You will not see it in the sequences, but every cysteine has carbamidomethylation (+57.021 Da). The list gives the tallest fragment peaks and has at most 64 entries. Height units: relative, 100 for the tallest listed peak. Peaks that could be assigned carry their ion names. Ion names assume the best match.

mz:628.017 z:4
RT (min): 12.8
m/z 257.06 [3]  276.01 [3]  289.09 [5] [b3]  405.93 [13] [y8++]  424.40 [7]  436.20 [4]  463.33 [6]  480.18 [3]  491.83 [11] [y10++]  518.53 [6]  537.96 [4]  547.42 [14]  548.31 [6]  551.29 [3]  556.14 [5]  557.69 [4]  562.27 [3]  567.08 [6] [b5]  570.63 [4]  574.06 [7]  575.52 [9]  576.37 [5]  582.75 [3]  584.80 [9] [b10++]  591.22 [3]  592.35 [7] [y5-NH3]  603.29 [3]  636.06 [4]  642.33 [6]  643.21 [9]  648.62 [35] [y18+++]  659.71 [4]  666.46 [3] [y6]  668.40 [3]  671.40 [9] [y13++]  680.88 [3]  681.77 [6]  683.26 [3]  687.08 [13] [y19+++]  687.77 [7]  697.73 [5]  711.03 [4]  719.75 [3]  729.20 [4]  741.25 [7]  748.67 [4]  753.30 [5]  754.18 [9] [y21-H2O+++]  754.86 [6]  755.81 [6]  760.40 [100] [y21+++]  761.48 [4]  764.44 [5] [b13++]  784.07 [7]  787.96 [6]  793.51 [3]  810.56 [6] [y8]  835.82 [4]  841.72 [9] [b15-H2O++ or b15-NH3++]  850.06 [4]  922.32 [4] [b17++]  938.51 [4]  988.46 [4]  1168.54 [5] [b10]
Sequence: CAGYDTKQEDACQGDSGGPHVTR
Chance of being right: 0.99
Modifications: only the fixed ones
Formula: C99H153N33O40S2
Cleavages seen: 8 of 22
Source protein: Coagulation factor X (F10, P00742)
Location: 404-426
Species: Homo sapiens
Observed mass: 2508.039 Da

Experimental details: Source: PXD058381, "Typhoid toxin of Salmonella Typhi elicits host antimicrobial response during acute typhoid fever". The sample was taken from Homo sapiens. The sample: material: blood plasma, immunodepleted of 14 abundant proteins. The peptides result from digestion with trypsin. Fragmentation: CID; instrument: LTQ Orbitrap Elite. The fragment scans are low resolution (about ±0.5 m/z).